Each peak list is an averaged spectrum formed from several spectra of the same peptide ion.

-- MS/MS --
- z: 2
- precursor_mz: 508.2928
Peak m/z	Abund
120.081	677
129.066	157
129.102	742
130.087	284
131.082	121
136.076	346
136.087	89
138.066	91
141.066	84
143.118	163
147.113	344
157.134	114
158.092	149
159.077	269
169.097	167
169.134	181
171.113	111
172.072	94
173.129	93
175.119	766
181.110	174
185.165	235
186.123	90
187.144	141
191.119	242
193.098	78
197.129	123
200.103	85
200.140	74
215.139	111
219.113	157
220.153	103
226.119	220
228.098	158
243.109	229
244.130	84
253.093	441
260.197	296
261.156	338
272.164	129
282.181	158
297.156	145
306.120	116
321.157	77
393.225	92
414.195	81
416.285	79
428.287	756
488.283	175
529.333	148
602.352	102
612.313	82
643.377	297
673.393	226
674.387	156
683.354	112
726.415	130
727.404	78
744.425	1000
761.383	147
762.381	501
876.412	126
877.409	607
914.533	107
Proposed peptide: TGITNTPALK
Confidence in the match: firm, 99%
Other candidates: none in contention
Modifications: none
Chemical formula: C44H78N12O15
Labelled peaks:
- 147.113: y1
- 260.197: y2
- 428.287: y4
- 529.333: y5
- 643.377: y6
- 744.425: y7
- 914.533: y9
- 159.077: b2
- 272.164: b3
- 129.102: y1-H2O
- 130.087: y1-NH3
- 726.415: y7-H2O
- 727.404: y7-NH3
- 141.066: b2-H2O
- 131.082: a2
- 282.181: PAL internal
- 414.195: TNTP internal

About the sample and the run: Derived from Escherichia coli. Fragmentation | HCD.